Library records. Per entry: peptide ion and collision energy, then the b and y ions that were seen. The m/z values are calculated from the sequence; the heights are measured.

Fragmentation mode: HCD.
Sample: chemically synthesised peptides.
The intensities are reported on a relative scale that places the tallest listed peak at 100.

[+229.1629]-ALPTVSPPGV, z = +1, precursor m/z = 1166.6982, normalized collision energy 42
301.207 : 100 "b1"
414.291 : 54 "b2"
272.160 : 32 "y3"
369.213 : 23 "y4"
612.392 : 12 "b4"
511.344 : 4 "b3"
711.460 : 2 "b5"
175.108 : 1 "y2"

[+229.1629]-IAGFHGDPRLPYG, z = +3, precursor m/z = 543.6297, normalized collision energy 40
702.393 : 100 "y6"
471.313 : 60 "b3"
618.381 : 50 "b4"
464.248 : 27 "b7^2"
414.291 : 21 "b2"
343.254 : 16 "b1"
336.155 : 12 "y3"
378.224 : 7 "b5^2"
406.734 : 5 "b6^2"
506.254 : 5 "y9^2"
927.489 : 5 "b7"
239.103 : 4 "y2"
449.239 : 3 "y4"
590.825 : 3 "b9^2"
874.442 : 2 "y8"
512.774 : 1 "b8^2"

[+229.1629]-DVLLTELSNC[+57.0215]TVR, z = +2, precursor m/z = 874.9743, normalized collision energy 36
345.197 : 100 "b1"
557.350 : 74 "b3"
444.266 : 70 "b2"
670.434 : 44 "b4"
1079.515 : 40 "y9"
175.119 : 37 "y1"
900.524 : 37 "b6"
1192.599 : 36 "y10"
1305.683 : 32 "y11"
849.425 : 29 "y7"
1404.752 : 26 "y12"
771.481 : 20 "b5"
978.467 : 17 "y8"
1013.608 : 15 "b7"
736.341 : 14 "y6"
274.187 : 8 "y2"
375.235 : 6 "y3"
535.266 : 6 "y4"
649.309 : 6 "y5"
1100.640 : 6 "b8"
1574.830 : 5 "b12"
1214.683 : 4 "b9"
1374.714 : 2 "b10"
1475.761 : 2 "b11"

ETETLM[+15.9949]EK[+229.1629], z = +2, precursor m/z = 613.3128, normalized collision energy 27
652.354 : 100 "y3"
505.318 : 54 "y2"
376.276 : 44 "y1"
765.438 : 28 "y4"
383.223 : 23 "y4^2"
433.746 : 23 "y5^2"
498.268 : 21 "y6^2"
866.485 : 21 "y5"
231.098 : 11 "b2"
461.188 : 7 "b4"
548.792 : 7 "y7^2"
360.140 : 4 "b3"

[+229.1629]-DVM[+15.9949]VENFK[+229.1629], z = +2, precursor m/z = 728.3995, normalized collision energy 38
345.197 : 100 "b1"
444.266 : 40 "b2"
376.276 : 35 "y1"
637.387 : 22 "y3"
523.344 : 20 "y2"
766.430 : 18 "y4"
591.301 : 10 "b3"
865.498 : 10 "y5"
690.369 : 3 "b4"
819.412 : 3 "b5"
933.455 : 2 "b6"
1012.534 : 1 "y6"
1080.523 : 1 "b7"

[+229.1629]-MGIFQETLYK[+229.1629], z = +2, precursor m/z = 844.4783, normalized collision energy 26
531.316 : 100 "b3"
376.276 : 82 "y1"
1157.640 : 71 "y7"
361.211 : 70 "b1"
539.339 : 69 "y2"
1327.746 : 55 "y9"
753.471 : 50 "y4"
935.486 : 50 "b6"
1010.572 : 50 "y6"
678.385 : 47 "b4"
882.513 : 47 "y5"
1149.618 : 41 "b8"
1312.681 : 41 "b9"
806.443 : 40 "b5"
652.423 : 30 "y3"
1036.533 : 24 "b7"
418.232 : 23 "b2"
1270.724 : 11 "y8"

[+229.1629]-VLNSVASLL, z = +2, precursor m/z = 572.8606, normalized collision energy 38
643.398 : 100 "b4"
742.466 : 36 "b5"
813.503 : 29 "b6"
900.535 : 27 "b7"
556.366 : 25 "b3"
245.186 : 13 "y2"
442.323 : 13 "b2"
329.239 : 12 "b1"
132.102 : 4 "y1"

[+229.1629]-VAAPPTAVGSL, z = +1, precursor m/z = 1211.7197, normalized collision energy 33
741.414 : 100 "y8"
471.313 : 95 "b3"
400.276 : 45 "b2"
329.239 : 18 "b1"
837.503 : 16 "b7"
936.572 : 12 "b8"
568.366 : 9 "b4"
766.466 : 8 "b6"
644.361 : 7 "y7"
812.451 : 4 "y9"
993.593 : 4 "b9"
1080.625 : 3 "b10"

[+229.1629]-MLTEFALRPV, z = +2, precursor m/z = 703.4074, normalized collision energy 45
704.385 : 100 "b4"
215.139 : 84 "y2"
361.211 : 72 "b1"
851.453 : 56 "b5"
922.491 : 41 "b6"
474.295 : 35 "b2"
575.342 : 23 "b3"
702.430 : 23 "y6"
1045.604 : 11 "y9"
371.240 : 9 "y3"
555.361 : 9 "y5"
596.341 : 9 "b8^2"
1035.575 : 9 "b7"
831.472 : 7 "y7"
932.520 : 7 "y8"
484.324 : 6 "y4"

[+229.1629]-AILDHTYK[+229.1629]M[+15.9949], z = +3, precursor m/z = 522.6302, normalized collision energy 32
642.402 : 100 "b4"
390.234 : 35 "b5^2"
523.311 : 32 "y2"
686.374 : 28 "y3"
440.758 : 25 "b6^2"
787.422 : 19 "y4"
522.290 : 10 "b7^2"
779.461 : 9 "b5"
414.291 : 8 "b2"
527.375 : 8 "b3"
462.744 : 6 "y5^2"
301.207 : 3 "b1"
394.215 : 3 "y4^2"
166.053 : 2 "y1"
700.919 : 1 "b8^2"
880.509 : 1 "b6"

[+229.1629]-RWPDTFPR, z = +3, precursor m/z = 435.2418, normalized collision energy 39
392.719 : 100 "b4^2"
520.288 : 85 "y4"
272.172 : 50 "y2"
175.119 : 46 "y1"
193.639 : 35 "b1^2"
732.367 : 28 "y6"
635.315 : 24 "y5"
386.271 : 20 "b1"
419.240 : 18 "y3"
443.243 : 15 "b5^2"
784.430 : 9 "b4"
918.447 : 6 "y7"
286.679 : 5 "b2^2"
516.777 : 5 "b6^2"
335.205 : 4 "b3^2"
366.687 : 3 "y6^2"
136.589 : 2 "y2^2"
210.124 : 2 "y3^2"
885.478 : 2 "b5"
669.403 : 1 "b3"